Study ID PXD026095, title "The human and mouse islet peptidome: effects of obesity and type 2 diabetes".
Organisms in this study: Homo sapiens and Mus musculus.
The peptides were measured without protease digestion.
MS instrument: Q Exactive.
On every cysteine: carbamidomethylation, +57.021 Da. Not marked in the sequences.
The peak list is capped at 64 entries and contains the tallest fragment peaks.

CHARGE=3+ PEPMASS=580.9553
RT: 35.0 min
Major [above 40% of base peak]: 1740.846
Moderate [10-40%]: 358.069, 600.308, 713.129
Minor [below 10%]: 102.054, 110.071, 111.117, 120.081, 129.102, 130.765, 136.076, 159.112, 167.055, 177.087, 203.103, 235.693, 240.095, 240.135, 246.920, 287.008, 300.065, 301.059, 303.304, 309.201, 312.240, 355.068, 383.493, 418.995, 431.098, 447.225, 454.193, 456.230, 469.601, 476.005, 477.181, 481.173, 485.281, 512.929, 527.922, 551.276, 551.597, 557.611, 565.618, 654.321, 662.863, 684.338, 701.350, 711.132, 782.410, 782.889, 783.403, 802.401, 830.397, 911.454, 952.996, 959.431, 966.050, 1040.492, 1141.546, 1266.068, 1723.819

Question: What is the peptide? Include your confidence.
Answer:
1. RSLQDTEEKSRSFSA (prob. 0.99)

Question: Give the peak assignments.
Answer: 102.054 = imm(E), 120.081 = imm(F), 177.087 = y2, 447.225 = y8-H2O^2+, 456.230 = y8^2+, 485.281 = b4, 600.308 = b5, 654.321 = y6, 684.338 = b6-NH3, 701.350 = b6, 782.410 = y7, 782.889 = b13^2+, 802.401 = a7, 830.397 = b7, 911.454 = y8, 959.431 = b8, 1040.492 = y9, 1141.546 = y10, 1740.846 = parent

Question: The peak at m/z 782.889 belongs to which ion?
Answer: The peak at m/z 782.889 is b13^2+: the first 13 residues (RSLQDTEEKSRSF), charge 2+.